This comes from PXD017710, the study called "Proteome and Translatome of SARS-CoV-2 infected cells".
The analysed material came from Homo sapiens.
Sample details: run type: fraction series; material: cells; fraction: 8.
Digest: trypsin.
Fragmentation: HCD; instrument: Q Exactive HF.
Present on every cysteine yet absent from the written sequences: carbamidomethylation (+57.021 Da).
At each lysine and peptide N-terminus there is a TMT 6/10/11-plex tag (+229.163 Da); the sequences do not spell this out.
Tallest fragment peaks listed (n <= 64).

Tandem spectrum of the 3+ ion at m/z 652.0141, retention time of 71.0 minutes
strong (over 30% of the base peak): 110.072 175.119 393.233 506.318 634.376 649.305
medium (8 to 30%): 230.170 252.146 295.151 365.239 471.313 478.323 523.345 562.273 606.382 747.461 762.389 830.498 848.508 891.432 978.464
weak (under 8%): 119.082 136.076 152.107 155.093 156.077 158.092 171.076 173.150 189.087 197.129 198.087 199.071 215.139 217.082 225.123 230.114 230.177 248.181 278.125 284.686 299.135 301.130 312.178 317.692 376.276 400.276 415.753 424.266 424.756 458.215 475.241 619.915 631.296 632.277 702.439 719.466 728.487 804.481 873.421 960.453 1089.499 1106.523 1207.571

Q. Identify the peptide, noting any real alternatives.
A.
  YLQLTQSELSSYHR: 99%

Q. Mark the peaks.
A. b3+ = 634.376; b2+ = 506.318; b1+ = 393.233; y1+ = 175.119; imm H = 110.072; y5+ = 649.305; b4+ = 747.461; tag ion = 230.170; y6+ = 762.389; y8+ = 978.464; a3+ = 606.382; y4+ = 562.273; y7+ = 891.432; a1+ = 365.239; b5-H2O+ = 830.498; b5+ = 848.508; y2-NH3+ = 295.151; a2+ = 478.323; y2+ = 312.178; a4+ = 719.466; internal LT-H2O = 197.129; internal YH = 301.130; internal TQ = 230.114; y1-NH3+ = 158.092; y3+ = 475.241; y9+ = 1106.523; internal SE = 217.082; y9-NH3+ = 1089.499; imm Y = 136.076; internal LT = 215.139; internal SE-H2O = 199.071; y7-H2O+ = 873.421; y5-NH3+ = 632.277; internal SE-CO = 189.087; y10+ = 1207.571; y3-NH3+ = 458.215; y5-H2O+ = 631.296; y8-H2O+ = 960.453

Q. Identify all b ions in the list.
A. b1, b2, b3, b4 and b5.

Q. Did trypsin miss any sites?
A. No site was missed.

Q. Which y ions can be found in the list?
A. y1, y2, y3, y4, y5, y6, y7, y8, y9 and y10.

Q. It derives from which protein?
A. Tetratricopeptide repeat protein 9C (TTC9C, Q8N5M4), residues 147 to 160.